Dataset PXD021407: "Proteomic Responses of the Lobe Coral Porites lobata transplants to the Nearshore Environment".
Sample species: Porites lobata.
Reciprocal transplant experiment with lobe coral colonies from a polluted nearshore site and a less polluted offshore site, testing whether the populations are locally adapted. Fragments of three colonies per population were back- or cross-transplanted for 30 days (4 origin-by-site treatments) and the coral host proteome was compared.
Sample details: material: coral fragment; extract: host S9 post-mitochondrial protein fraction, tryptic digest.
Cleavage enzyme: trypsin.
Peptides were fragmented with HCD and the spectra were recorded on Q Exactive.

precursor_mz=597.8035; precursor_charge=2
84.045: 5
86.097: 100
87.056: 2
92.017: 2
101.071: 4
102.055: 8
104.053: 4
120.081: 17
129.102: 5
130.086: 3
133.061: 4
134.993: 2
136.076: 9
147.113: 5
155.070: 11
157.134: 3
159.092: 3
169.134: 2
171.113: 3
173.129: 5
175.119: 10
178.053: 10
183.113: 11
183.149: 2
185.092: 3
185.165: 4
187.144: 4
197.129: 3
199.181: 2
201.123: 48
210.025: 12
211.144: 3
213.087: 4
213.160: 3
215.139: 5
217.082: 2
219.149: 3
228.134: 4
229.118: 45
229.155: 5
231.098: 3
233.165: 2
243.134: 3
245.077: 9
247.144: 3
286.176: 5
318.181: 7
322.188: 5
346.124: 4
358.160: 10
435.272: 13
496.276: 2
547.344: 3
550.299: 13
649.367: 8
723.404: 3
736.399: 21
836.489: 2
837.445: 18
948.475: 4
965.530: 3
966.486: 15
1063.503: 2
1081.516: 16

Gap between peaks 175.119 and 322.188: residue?
Between the peaks lies a gap of 147.069, matching phenylalanine (F), for which the residue mass is 147.068.

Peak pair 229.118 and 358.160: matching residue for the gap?
Observed difference: 129.042. Matching residue: glutamate (E). Residue mass: 129.043.

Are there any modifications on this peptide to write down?
No modifications to list.

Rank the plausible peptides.
IDETSVDLFR
How sure: almost certain, 99%

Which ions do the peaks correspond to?
175.12: y1
322.19: y2
435.27: y3
550.30: y4
649.37: y5
736.40: y6
837.45: y7
966.49: y8
1081.52: y9
229.12: b2
358.16: b3
948.48: y8-H2O
1063.50: y9-H2O
201.12: a2
213.09: int ET-H2O
217.08: int DE-CO
231.10: int ET
245.08: int DE
346.12: int DET
84.05: imm. E-H2O
86.10: imm. L/I
102.06: imm. E
120.08: imm. F

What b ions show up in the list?
b2 and b3.

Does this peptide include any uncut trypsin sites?
Zero missed sites.

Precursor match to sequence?
The theoretical value, m/z 597.8037, yields a relative error of -0.3 ppm.

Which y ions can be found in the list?
y1, y2, y3, y4, y5, y6, y7, y8 and y9.